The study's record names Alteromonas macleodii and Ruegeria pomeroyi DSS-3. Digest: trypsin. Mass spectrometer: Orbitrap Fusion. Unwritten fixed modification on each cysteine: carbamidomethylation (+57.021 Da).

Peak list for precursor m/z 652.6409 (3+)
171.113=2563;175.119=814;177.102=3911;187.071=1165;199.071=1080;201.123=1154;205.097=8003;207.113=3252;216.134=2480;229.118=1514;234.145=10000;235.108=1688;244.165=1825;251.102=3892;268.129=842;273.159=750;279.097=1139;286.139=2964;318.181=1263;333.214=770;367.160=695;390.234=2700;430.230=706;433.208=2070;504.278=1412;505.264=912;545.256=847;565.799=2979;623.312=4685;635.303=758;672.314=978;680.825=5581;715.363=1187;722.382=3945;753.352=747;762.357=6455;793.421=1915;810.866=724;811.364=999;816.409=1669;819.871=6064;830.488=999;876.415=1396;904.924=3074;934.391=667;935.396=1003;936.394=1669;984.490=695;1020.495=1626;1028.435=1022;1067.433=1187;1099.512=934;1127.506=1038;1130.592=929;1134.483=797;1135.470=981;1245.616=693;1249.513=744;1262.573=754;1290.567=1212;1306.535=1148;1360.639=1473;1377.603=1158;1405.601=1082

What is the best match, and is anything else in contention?
FGLDYN[Deamidated]DANDRAVNGVSK (0.99)

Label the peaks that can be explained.
234.145,y2
205.097,b2
762.357,y14^2
819.871,y15^2
680.825,y13^2
623.312,y12^2
177.102,a2
251.102,internal DY-CO
904.924,y17^2
565.799,y11^2
286.139,internal GLD
390.234,y4
171.113,internal GL
216.134,y2-H2O
433.208,b4
229.118,internal LD
1360.639,y13
504.278,y5
876.415,y16^2
318.181,b3
187.071,internal DA
201.123,internal LD-CO
279.097,internal DY
811.364,y15-NH3^2
830.488,y8
672.314,y13-NH3^2
1130.592,y11
333.214,y3
753.352,y14-H2O^2
810.866,y15-H2O^2
1245.616,y12

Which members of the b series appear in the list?
b2, b3 and b4.

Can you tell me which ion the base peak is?
You are looking at y2 at m/z 234.145, which corresponds to the last 2 residues (SK), charge 1+.